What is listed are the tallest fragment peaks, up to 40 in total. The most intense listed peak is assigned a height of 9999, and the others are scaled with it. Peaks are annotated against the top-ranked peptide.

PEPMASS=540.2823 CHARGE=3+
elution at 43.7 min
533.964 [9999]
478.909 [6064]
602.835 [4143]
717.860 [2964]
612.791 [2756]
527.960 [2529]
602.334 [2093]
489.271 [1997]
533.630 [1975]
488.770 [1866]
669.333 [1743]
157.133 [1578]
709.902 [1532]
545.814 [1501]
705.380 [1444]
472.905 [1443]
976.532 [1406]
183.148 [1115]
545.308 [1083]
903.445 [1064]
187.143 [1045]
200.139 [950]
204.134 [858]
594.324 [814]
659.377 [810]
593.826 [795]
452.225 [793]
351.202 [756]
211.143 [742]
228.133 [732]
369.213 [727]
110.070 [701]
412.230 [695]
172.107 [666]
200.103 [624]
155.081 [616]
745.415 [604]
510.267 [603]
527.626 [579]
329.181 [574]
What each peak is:
669.333 → y6
903.445 → y8 +PH
452.225 → y8++
612.791 → y11++ +SSF
717.860 → y13++ +PL
478.909 → y13+++
157.133 → a2
110.070 → immonium H
Assignment: ALPLSSFPHQADAHK - 70%

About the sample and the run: The study covers Yarrowia lipolytica and Rhodotorula toruloides. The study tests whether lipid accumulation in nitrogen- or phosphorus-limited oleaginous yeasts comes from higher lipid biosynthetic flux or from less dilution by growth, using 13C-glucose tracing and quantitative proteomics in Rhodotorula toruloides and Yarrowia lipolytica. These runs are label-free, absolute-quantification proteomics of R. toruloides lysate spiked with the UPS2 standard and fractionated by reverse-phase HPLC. Sample details: strain: IFO0880; material: cells; method: label-free data-dependent acquisition, Orbitrap Fusion Lumos. The digest was prepared with trypsin. Peptide fragmentation: HCD.